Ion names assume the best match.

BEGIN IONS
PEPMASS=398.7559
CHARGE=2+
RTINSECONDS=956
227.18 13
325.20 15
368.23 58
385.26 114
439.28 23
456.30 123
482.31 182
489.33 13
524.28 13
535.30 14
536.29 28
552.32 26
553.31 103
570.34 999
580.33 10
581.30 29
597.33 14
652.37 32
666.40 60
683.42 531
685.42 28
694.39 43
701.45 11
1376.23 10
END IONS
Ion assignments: 385.26 = y3+ +PLR, 456.30 = y4+ +A, 570.34 = y5+ +N, 683.42 = y6+ +L, 227.18 = b2+ +IL, 368.23 = y3-NH3+, 553.31 = y5-NH3+, 666.40 = y6-NH3+
Leading candidate: ILNAPLR, 0.99
Modifications: none; Precursor mass error: +0.7 ppm; Share of listed intensity explained: 80%; Bond coverage: 4 of 6; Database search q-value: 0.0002; Precursor neutral mass: 795.497 Da

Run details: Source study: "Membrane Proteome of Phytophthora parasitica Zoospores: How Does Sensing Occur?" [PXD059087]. The sample analysed here came from Phytophthora nicotianae. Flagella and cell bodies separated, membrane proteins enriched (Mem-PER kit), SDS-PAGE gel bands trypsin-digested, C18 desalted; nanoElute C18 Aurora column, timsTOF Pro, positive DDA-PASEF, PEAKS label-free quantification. Protein digestion was performed with trypsin. The measurements were made on timsTOF Pro.